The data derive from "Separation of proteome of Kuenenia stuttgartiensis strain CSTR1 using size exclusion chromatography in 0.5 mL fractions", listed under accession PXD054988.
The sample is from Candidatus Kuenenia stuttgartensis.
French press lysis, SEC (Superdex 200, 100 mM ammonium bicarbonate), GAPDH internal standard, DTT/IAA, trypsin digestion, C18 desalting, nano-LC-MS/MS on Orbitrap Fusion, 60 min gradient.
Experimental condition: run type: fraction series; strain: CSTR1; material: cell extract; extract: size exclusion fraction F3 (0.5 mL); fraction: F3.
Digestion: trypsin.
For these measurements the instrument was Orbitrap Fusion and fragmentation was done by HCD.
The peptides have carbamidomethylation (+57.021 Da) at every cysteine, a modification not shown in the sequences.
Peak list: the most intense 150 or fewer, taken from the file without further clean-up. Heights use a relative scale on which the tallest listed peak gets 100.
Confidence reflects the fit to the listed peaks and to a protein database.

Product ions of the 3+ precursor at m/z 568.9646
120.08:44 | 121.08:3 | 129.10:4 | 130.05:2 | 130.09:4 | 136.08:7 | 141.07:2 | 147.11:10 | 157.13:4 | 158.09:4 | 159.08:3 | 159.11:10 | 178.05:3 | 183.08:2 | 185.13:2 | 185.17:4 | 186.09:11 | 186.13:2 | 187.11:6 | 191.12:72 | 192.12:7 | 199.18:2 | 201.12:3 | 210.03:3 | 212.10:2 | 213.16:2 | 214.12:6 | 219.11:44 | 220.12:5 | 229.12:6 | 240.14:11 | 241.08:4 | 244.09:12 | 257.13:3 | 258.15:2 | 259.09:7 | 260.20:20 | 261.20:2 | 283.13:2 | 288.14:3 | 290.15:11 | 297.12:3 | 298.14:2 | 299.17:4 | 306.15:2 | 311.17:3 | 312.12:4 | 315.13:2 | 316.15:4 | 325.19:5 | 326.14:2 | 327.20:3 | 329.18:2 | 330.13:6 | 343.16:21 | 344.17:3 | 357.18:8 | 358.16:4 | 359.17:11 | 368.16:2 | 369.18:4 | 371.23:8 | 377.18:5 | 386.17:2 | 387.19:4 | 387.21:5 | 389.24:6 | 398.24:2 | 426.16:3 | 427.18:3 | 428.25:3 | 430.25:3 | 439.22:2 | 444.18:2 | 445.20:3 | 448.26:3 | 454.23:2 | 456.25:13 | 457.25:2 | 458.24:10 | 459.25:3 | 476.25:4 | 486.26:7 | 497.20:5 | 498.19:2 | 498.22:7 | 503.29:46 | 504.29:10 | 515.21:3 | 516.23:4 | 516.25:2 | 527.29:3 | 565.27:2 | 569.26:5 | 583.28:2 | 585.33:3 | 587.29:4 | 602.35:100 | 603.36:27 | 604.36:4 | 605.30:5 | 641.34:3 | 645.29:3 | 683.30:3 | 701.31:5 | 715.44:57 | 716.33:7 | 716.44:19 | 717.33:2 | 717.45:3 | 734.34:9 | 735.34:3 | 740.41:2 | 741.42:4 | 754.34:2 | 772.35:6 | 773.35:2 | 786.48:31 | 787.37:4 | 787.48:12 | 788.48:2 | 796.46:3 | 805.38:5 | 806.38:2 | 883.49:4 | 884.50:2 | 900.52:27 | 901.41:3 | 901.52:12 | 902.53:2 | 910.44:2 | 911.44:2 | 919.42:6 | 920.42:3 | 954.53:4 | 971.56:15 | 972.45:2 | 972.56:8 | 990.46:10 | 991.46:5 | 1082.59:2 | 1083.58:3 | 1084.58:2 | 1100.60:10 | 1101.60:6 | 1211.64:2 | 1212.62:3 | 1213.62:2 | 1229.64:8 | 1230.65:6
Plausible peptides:
* AFASVEEANALVNEIK	99%
Chemical formula: C75H121N19O26; Calculated monoisotopic mass: 1703.8730 Da; Precursor error: -0.6 ppm; Protein's organism: Kuenenia stuttgartiensis; Neutral mass: 1703.872 Da; Residues whose order the peaks leave open: A1-F2
Fragment annotation: 120.08 = immonium F, 121.08 = immonium F 13C, 129.10 = y1-H2O, 130.09 = y1-NH3, 141.07 = internal-AS-H2O, 147.11 = y1, 157.13 = internal-AL-CO, 158.09 = internal-AN-CO, 159.08 = internal-AS, 159.11 = internal-SV-CO, 185.13 = internal-AL, 185.17 = internal-LV-CO, 186.09 = internal-AN, 186.13 = internal-VN-CO, 187.11 = internal-SV, 191.12 = a2, 192.12 = a2 13C, 201.12 = internal-VE-CO, 213.16 = internal-LV, 214.12 = internal-VN, 219.11 = b2, 220.12 = b2 13C, 229.12 = internal-VE, 240.14 = internal-ASV-H2O, 241.08 = internal-EE-H2O, 244.09 = internal-NE, 257.13 = internal-ANA, 258.15 = internal-ASV, 259.09 = internal-EE, 260.20 = y2, 261.20 = y2 13C, 288.14 = internal-FAS-H2O, 290.15 = b3, 297.12 = internal-EAN-H2O, 298.14 = internal-SVE-H2O, 299.17 = internal-NAL, 306.15 = internal-FAS, 312.12 = internal-EEA-H2O, 315.13 = internal-EAN, 316.15 = internal-SVE, 327.20 = internal-LVN, 330.13 = internal-EEA, 343.16 = internal-VNE, 344.17 = internal-VNE 13C, 357.18 = internal-NEI, 358.16 = internal-VEE, 359.17 = b4-H2O, 371.23 = y3-H2O, 377.18 = b4, 386.17 = internal-EANA, 387.19 = internal-ASVE, 389.24 = y3, 398.24 = internal-NALV, 444.18 = internal-EEAN, 445.20 = internal-SVEE, 448.26 = a5, 456.25 = internal-LVNE, 457.25 = internal-LVNE 13C, 458.24 = b5-H2O, 459.25 = b5-H2O 13C, 476.25 = b5, 486.26 = y4-NH3, 503.29 = y4, 504.29 = y4 13C, 585.33 = y5-NH3, 587.29 = b6-H2O, 602.35 = y5, 603.36 = y5 13C, 604.36 = y5 13C2, 605.30 = b6, 715.44 = y6, 716.33 = b7-H2O, 716.44 = y6 13C, 717.33 = b7-H2O 13C, 717.45 = y6 13C2, 734.34 = b7, 735.34 = b7 13C, 786.48 = y7, 787.37 = b8-H2O, 787.48 = y7 13C, 788.48 = y7 13C2, 805.38 = b8, 806.38 = b8 13C, 883.49 = y8-NH3, 884.50 = y8-NH3 13C, 900.52 = y8, 901.41 = b9-H2O, 901.52 = y8 13C, 902.53 = y8 13C2, 919.42 = b9, 920.42 = b9 13C, 954.53 = y9-NH3, 971.56 = y9, 972.45 = b10-H2O, 972.56 = y9 13C, 990.46 = b10, 991.46 = b10 13C, 1082.59 = y10-H2O, 1083.58 = y10-NH3, 1084.58 = y10-NH3 13C, 1100.60 = y10, 1101.60 = y10 13C, 1211.64 = y11-H2O, 1212.62 = y11-NH3, 1213.62 = y11-NH3 13C, 1229.64 = y11, 1230.65 = y11 13C